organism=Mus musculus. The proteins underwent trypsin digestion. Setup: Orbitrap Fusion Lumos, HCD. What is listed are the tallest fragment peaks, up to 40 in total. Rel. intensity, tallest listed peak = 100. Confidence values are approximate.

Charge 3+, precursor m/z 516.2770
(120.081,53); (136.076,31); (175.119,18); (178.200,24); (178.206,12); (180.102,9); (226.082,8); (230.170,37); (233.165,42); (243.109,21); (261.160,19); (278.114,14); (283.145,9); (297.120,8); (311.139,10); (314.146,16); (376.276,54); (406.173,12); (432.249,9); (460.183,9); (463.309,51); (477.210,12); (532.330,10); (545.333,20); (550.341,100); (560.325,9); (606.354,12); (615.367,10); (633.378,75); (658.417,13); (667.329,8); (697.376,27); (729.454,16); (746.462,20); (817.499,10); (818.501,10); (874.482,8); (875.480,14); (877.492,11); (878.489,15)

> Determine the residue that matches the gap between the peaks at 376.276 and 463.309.
The distance between the peaks is 87.033, which fits the residue mass of serine (S), 87.032.

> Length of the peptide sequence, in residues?
Residue count: 11.

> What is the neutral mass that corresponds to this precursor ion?
In daltons, 1545.809, from (m/z − 1.00728) × 3.

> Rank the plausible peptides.
IFYNQAIM[Oxidation]SSK[TMT6plex] (confident)

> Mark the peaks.
120.081 [Imm-F] | 136.076 [Imm-Y] | 230.170 [cleaved tag] | 233.165 [a(2)] | 243.109 [NQ internal] | 261.160 [b(2)] | 278.114 [YN internal] | 283.145 [FY-CO internal] | 311.139 [FY internal] | 314.146 [NQA internal] | 376.276 [y(1)] | 406.173 [YNQ internal] | 432.249 [y(6)-H2O²⁺] | 463.309 [y(2)] | 477.210 [YNQA internal] | 532.330 [y(3)-H2O] | 550.341 [y(3)] | 633.378 [y(4)-CH4SO] | 697.376 [y(4)] | 746.462 [y(5)-CH4SO] | 817.499 [y(6)-CH4SO]

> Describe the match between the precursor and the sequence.
m/z (calc) = 516.2761; error = +1.8 ppm.

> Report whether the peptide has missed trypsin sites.
Missed sites: 0.

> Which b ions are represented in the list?
b2.